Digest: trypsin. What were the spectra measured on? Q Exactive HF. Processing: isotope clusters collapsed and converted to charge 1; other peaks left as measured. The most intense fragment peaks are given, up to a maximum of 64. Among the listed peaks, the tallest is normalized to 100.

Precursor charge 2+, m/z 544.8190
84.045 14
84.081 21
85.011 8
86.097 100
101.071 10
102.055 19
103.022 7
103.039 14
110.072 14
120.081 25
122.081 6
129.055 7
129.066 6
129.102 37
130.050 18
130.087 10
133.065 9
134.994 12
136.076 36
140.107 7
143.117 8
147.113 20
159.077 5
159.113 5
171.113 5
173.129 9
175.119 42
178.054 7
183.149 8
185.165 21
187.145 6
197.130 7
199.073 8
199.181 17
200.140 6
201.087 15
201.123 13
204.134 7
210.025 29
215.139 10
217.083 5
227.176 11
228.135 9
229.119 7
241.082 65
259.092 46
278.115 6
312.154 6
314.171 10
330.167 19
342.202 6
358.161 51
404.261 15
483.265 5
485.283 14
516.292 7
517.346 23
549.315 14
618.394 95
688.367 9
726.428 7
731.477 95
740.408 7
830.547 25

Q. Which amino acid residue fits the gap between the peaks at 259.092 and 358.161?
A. With a residue mass of 99.068, valine (V) matches the gap of 99.069.

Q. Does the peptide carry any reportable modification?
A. Yes. Modification list: acetylation on the N-terminus.

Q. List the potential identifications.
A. [Acetyl]-SEVITITKR
Match confidence: 0.99

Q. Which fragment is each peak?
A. 84.05 -> imm E-H2O, 84.08 -> imm K-NH3, 86.10 -> imm L/I, 102.06 -> a1, 130.05 -> b1, 175.12 -> y1, 187.15 -> IT-CO internal, 197.13 -> IT-H2O internal, 201.12 -> EV-CO internal, 215.14 -> IT internal, 229.12 -> EV internal, 241.08 -> b2-H2O, 259.09 -> b2, 330.17 -> a3, 342.20 -> EVI internal, 358.16 -> b3, 404.26 -> y3, 517.35 -> y4, 618.39 -> y5, 731.48 -> y6, 830.55 -> y7

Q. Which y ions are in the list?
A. y1, y3, y4, y5, y6 and y7.

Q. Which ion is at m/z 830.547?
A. The m/z 830.547 peak is y7, meaning the last 7 residues (VITITKR), charge 1+.

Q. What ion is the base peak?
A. The m/z 86.097 peak is imm L/I, meaning the immonium ion of leucine or isoleucine.

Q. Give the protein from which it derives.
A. Exosome complex component RRP4 (RRP4, P38792, Saccharomyces cerevisiae), residues 2 to 10.